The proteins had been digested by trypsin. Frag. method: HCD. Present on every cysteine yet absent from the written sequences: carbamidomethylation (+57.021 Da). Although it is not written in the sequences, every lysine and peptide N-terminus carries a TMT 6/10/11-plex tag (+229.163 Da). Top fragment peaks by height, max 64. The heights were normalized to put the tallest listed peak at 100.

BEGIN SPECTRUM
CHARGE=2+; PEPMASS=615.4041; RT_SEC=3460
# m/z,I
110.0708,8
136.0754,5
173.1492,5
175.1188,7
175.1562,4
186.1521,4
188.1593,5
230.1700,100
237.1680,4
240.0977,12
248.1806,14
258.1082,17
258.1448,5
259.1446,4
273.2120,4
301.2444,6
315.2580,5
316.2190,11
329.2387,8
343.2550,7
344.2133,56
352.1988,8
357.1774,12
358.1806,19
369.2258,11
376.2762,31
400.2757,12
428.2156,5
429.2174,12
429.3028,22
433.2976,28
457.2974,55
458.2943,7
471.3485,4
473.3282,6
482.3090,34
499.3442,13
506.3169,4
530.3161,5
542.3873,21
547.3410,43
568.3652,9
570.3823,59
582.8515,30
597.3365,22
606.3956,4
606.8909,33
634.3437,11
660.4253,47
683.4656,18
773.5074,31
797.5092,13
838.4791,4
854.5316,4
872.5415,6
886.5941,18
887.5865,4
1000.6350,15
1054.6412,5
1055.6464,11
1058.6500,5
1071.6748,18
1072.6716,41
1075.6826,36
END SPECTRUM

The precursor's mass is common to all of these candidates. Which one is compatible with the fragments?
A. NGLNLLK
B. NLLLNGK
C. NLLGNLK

Candidate B.

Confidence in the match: 0.90
Not ruled out: NIIINGK, probability 0.10
Matched peaks for the leading candidate: 230.1700 [whole tag] | 316.2190 [a(1)] | 344.2133 [b(1)] | 376.2762 [y(1)] | 429.3028 [a(2)] | 433.2976 [y(2)] | 457.2974 [b(2)] | 530.3161 [y(3)-NH3] | 542.3873 [a(3)] | 547.3410 [y(3)] | 570.3823 [b(3)] | 606.3956 [parent-H2O++] | 606.8909 [parent-NH3++] | 660.4253 [y(4)] | 683.4656 [b(4)] | 773.5074 [y(5)] | 797.5092 [b(5)] | 854.5316 [b(6)] | 886.5941 [y(6)]